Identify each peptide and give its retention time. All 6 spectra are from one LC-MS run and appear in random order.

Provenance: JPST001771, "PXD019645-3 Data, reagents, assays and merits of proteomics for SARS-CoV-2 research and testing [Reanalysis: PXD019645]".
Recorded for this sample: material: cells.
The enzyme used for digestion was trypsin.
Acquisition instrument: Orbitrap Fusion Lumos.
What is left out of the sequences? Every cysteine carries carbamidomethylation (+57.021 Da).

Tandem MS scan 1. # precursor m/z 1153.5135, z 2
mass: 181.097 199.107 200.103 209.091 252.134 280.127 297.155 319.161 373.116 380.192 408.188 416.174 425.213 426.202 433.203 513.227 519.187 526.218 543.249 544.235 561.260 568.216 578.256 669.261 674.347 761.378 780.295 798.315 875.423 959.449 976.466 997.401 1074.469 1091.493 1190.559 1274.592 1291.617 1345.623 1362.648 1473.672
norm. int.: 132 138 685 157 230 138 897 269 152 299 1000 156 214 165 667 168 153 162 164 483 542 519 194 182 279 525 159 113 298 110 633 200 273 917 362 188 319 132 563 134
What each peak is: 319.161 y3, 433.203 y4, 561.260 y5, 674.347 y6, 761.378 y7, 875.423 y8, 976.466 y9, 1091.493 y10, 1190.559 y11, 1291.617 y12, 1362.648 y13, 426.202 b4, 416.174 y4-NH3, 543.249 y5-H2O, 544.235 y5-NH3, 959.449 y9-NH3, 1074.469 y10-NH3, 1274.592 y12-NH3, 1345.623 y13-NH3, 1473.672 y14-NH3, 209.091 b2-H2O, 280.127 b3-H2O, 408.188 b4-H2O, 568.216 b5-H2O, 669.261 b6-H2O, 798.315 b7-H2O, 997.401 b9-H2O, 199.107 a2, 200.103 int(AQ), 297.155 int(PAQ), 519.187 int(QCTE)
Proposed peptide: EPAQCTEQATVDTNSLQNGDK [99%]
Retention time: 6.8 min

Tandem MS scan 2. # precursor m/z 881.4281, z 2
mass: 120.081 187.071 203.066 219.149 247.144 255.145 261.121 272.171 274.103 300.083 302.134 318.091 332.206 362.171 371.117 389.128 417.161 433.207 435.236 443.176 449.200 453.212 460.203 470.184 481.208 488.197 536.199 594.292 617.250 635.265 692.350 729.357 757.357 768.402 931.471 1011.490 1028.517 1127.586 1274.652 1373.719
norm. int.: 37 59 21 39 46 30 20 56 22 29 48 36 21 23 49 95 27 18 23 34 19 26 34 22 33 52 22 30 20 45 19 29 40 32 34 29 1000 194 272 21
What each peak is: 272.171 y2, 435.236 y3, 768.402 y6, 931.471 y7, 1028.517 y8, 1127.586 y9, 1274.652 y10, 1373.719 y11, 187.071 b2, 274.103 b3, 389.128 b4, 488.197 b5, 635.265 b6, 255.145 y2-NH3, 1011.490 y8-NH3, 371.117 b4-H2O, 470.184 b5-H2O, 617.250 b6-H2O, 460.203 a5, 203.066 int(DS), 219.149 int(VF-CO), 247.144 int(VF), 261.121 int(PY), 300.083 int(DSD-H2O), 302.134 int(SDV), 318.091 int(DSD), 362.171 int(DVF), 417.161 int(DSDV), 449.200 int(SDVF), 481.208 int(PYGY), 594.292 int(PYGYL), 757.357 int(PYGYLY), 120.081 F immonium
Proposed peptide: ADSDVFVPYGYLYPR [99%]
Retention time: 14.6 min

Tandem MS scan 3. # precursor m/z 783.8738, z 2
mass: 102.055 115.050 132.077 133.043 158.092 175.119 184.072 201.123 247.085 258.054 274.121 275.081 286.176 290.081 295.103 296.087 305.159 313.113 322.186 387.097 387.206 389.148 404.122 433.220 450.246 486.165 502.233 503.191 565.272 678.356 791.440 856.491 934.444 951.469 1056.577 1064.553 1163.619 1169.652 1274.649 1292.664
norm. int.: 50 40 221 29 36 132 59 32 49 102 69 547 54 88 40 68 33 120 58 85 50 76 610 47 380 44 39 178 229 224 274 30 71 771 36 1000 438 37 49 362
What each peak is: 175.119 y1, 322.186 y2, 450.246 y3, 565.272 y4, 678.356 y5, 791.440 y6, 951.469 y7, 1064.553 y8, 1163.619 y9, 1292.664 y10, 275.081 b2, 404.122 b3, 503.191 b4, 158.092 y1-NH3, 305.159 y2-NH3, 433.220 y3-NH3, 934.444 y7-NH3, 1274.649 y10-H2O, 258.054 b2-NH3, 387.097 b3-NH3, 486.165 b4-NH3, 247.085 a2, 274.121 int(LC), 290.081 int(CE), 387.206 int(LCL), 389.148 int(CEV), 502.233 int(CEVL), 102.055 E immonium, 133.043 C(cam) immonium
Proposed peptide: NCEVLCLIDQFR [99%]
Retention time: 15.1 min

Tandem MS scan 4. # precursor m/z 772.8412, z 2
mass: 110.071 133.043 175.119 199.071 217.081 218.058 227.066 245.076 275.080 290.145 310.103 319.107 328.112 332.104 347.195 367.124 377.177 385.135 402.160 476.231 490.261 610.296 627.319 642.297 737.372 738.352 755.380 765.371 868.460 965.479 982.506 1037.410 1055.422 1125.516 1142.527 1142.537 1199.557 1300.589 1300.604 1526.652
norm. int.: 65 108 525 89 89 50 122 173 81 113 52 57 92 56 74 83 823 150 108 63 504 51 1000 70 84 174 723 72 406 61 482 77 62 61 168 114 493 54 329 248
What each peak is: 175.119 y1, 290.145 y2, 377.177 y3, 490.261 y4, 627.319 y5, 755.380 y6, 868.460 y7, 982.506 y8, 1142.537 y9, 1199.557 y10, 1300.604 y11, 245.076 b2, 1055.422 b9, 610.296 y5-NH3, 737.372 y6-H2O, 738.352 y6-NH3, 965.479 y8-NH3, 1125.516 y9-NH3, 642.297 y11-NH3²⁺, 227.066 b2-H2O, 328.112 b3-H2O, 385.135 b4-H2O, 1037.410 b9-H2O, 217.081 a2, 218.058 int(GC), 275.080 int(CN), 319.107 int(TGC), 332.104 int(GCN), 110.071 H immonium, 133.043 C(cam) immonium
Proposed peptide: EDTGCNLQHISDR [99%]
Retention time: 5.0 min

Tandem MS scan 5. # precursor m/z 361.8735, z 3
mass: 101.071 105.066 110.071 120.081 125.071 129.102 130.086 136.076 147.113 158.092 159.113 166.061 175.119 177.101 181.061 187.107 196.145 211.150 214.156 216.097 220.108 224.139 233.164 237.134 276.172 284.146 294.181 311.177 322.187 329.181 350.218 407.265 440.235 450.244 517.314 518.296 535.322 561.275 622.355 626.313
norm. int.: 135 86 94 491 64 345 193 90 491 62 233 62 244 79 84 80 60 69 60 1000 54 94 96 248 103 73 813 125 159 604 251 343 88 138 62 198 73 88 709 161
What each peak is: 175.119 y1, 322.187 y2, 450.244 y4, 237.134 b2, 350.218 b3, 158.092 y1-NH3, 561.275 y5-NH3, 101.071 Q immonium, 110.071 H immonium, 120.081 F immonium
Proposed peptide: VHLVGQGAFR [99%]
Retention time: 6.1 min

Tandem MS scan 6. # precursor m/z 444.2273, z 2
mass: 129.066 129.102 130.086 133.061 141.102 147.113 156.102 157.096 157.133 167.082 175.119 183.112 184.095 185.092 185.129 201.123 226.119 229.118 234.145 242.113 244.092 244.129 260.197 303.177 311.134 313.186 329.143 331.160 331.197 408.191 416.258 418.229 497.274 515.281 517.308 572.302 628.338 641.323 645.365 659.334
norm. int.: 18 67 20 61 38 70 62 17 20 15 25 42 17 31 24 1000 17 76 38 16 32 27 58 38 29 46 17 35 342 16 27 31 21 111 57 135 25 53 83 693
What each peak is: 147.113 y1, 234.145 y2, 331.197 y3, 418.229 y4, 515.281 y5, 572.302 y6, 659.334 y7, 229.118 b2, 129.102 y1-H2O, 130.086 y1-NH3, 313.186 y3-H2O, 497.274 y5-H2O, 641.323 y7-H2O, 201.123 a2, 157.096 int(PS-CO), 167.082 int(PS-H2O), 185.092 int(PS), 242.113 int(SGP), 329.143 int(SGPS)
Proposed peptide: DISGPSPSK [99%]
Retention time: 3.9 min